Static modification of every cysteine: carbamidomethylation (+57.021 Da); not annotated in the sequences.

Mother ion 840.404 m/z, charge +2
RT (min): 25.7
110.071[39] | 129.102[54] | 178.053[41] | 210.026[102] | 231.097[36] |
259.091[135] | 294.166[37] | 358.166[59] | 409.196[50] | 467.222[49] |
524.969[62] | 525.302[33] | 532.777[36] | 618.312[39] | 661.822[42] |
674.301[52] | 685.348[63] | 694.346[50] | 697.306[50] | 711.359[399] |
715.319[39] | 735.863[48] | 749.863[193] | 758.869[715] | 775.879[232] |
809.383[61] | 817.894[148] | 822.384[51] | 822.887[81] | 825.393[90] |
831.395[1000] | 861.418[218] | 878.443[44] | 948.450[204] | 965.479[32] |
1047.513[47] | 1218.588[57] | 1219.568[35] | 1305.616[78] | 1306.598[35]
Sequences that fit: {"EEVSGNVSPGTRREY": "99%"}
Calculated monoisotopic mass: 1678.7911 Da
Intensity explained: 63%
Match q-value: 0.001
From protein: Fibrinogen alpha chain (FGA, P02671)
Position in protein: 414-428
Protein's organism: Homo sapiens
Matched peaks: y3 (467.22), y7 (878.44), y8 (965.48), y9(2+) (532.78), y11(2+) (618.31), y12(2+) (661.82), y13(2+) (711.36), y14(2+) (775.88), b2 (259.09), b3 (358.17), b7 (715.32), b13(2+) (685.35), b14(2+) (749.86), y7-NH3 (861.42), y8-NH3 (948.45), y9-NH3 (1047.51), y11-NH3 (1218.59), y12-NH3 (1305.62), b7-H2O (697.31), a2 (231.10), precursor-H2O(2+) (831.40)

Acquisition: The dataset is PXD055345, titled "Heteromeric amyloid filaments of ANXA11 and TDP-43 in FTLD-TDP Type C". Taxon: Homo sapiens. The sample: material: prefrontal cortex, sarkosyl-insoluble filament extract; clinical group: FTLD-TDP type C; extract: sarkosyl-insoluble, chymotrypsin digest; fraction: 1. The protein sample was treated with chymotrypsin for digestion. Instrument = Q Exactive Plus; fragmentation = HCD.